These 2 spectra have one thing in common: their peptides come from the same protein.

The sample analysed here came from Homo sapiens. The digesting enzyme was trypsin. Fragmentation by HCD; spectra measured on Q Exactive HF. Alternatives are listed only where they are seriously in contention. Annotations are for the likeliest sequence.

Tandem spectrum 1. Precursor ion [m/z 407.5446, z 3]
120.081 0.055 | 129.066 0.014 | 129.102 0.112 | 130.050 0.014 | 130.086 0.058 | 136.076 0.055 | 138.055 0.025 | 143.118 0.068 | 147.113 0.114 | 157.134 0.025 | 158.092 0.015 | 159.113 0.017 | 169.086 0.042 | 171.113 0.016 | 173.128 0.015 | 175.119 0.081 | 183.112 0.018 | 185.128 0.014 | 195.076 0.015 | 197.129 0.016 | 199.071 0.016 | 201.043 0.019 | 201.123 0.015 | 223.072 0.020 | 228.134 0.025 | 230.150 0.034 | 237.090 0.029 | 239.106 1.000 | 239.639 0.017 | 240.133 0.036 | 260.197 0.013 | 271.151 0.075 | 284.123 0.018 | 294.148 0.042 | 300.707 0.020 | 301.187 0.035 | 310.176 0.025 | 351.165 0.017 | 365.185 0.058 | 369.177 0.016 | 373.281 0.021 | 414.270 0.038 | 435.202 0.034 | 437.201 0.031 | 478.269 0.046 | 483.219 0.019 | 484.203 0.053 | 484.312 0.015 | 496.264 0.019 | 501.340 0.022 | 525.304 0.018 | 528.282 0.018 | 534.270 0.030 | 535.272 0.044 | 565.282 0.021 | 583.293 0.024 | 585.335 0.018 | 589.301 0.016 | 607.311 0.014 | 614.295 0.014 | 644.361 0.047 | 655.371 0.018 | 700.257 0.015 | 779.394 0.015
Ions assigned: 120.081 b2-H2O++, 129.102 y1-H2O+, 130.086 y1-NH3+, 147.113 y1+, 230.150 y2-CH4SO+, 239.639 y4++, 240.133 b2-NH3+, 294.148 y2+, 301.187 y3-CH4SO+, 365.185 y3+, 369.177 b3-NH3+, 414.270 y4-CH4SO+, 478.269 y4+, 483.219 b4-H2O+, 484.203 b4-NH3+, 589.301 y5-H2O+, 607.311 y5+
Putative IDs:
* QKEDLELAM(ox)K, near certain

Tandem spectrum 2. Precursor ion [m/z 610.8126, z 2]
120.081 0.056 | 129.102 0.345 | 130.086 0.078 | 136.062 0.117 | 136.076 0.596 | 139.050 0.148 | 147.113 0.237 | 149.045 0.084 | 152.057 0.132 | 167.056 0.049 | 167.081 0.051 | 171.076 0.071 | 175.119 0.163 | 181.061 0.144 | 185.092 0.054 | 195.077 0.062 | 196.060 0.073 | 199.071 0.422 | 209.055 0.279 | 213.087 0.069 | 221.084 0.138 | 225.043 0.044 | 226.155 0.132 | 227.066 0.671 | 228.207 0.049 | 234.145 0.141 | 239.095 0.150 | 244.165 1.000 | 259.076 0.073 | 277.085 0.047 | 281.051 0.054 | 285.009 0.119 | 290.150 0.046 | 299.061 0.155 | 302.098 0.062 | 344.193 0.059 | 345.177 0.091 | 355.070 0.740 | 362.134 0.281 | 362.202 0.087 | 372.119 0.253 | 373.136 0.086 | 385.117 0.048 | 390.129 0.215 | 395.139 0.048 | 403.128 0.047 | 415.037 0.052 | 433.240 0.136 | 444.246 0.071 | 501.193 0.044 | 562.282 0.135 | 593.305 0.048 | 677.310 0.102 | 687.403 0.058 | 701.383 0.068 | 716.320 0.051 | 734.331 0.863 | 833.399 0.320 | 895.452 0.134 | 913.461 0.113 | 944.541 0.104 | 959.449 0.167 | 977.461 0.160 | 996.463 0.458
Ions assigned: 129.102 y1-H2O+, 130.086 y1-NH3+, 147.113 y1+, 213.087 b2-CH4SO+, 226.155 y2-H2O+, 244.165 y2+, 259.076 b2-H2O+, 277.085 b2+, 345.177 int(GSLS), 403.128 b4-H2O+, 444.246 int(SIKD), 687.403 y6+, 913.461 b9-CH4SO+, 944.541 y9+, 959.449 b9-H2O+, 977.461 b9+
Putative IDs:
* EM(ox)GSLSIKDPK, near certain

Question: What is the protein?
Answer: Serine/threonine-protein kinase 10 (STK10, O94804).

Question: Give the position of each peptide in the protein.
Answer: EMGSLSIKDPK (511-521), QKEDLELAMK (702-711).

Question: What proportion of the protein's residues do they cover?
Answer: 21 out of 968 residues (2%).